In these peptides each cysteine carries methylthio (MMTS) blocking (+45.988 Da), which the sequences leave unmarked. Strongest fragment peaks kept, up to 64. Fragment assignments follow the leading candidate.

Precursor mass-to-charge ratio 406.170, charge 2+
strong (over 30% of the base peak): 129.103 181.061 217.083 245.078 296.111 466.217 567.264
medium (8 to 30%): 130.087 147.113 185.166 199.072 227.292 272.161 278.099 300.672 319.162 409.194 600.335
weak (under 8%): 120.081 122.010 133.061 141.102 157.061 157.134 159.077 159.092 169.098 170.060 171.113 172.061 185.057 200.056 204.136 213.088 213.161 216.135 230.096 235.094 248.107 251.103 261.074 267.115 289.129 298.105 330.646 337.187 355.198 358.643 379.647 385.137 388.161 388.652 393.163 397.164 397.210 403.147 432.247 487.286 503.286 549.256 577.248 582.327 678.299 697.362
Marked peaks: y1-H2O 129.103, y1-NH3 130.087, y1 147.113, int. TG 159.077, int. GL 171.113, a2 217.083, b2 245.078, int. TGL 272.161, y2-H2O 278.099, y2 296.111, b4-H2O 385.137, prec-H2O 2+ 397.164, b4 403.147, y3 409.194, y4 466.217, y5-H2O 549.256, y5 567.264, y6-H2O 678.299
Interpretation: DETGLCK, probability 99%
Chemical formula: C31H54N8O13S2; Calculated monoisotopic mass: 810.3252 Da; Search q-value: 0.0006; Order not fixed by the main ion series: D1-E2

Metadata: The sample under study is from Arabidopsis thaliana. Experimental condition: strain: Col-0; material: seedlings, 7-day-old; extract: streptavidin pull-down of biotinylated proteins, on-bead trypsin digest. The digestion used trypsin. MS/MS on Orbitrap Exploris 480, fragmentation by HCD.